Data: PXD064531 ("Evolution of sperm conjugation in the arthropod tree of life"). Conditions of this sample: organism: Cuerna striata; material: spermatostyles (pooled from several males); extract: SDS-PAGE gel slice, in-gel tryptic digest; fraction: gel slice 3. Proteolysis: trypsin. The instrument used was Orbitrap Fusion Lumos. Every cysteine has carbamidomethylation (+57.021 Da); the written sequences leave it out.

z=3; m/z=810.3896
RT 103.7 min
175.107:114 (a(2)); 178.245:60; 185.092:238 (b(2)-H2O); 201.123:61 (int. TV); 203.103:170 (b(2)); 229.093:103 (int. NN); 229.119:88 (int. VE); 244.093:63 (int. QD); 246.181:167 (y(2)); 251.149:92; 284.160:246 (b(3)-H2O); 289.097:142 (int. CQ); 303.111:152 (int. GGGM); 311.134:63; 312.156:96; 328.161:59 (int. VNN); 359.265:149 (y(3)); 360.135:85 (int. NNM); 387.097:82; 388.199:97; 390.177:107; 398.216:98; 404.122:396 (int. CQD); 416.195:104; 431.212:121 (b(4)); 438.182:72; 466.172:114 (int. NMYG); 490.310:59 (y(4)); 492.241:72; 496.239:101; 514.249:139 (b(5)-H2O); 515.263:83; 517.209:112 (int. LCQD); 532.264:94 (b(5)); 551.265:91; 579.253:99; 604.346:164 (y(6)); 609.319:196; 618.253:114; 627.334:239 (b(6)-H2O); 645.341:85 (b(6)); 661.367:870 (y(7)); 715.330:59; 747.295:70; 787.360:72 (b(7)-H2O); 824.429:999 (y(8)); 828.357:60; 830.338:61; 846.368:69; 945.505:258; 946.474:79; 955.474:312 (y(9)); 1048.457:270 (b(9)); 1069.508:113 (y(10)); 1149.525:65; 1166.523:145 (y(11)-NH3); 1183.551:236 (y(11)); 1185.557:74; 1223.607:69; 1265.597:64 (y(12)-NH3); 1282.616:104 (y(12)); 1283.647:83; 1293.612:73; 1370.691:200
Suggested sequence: TTVETLCQDVVNNMYGGGMIVK
Confidence in the match: high, 99%
Modifications: only the fixed ones
Chemical formula: C102H169N27O35S3
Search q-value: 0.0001
Source protein: Uncharacterized protein (g.14810, A0A1B6EMM2)
Residues: 116-137
Precursor neutral mass: 2428.147 Da
Residues whose order the peaks leave open: V3-E4, C7-D9, V21-K22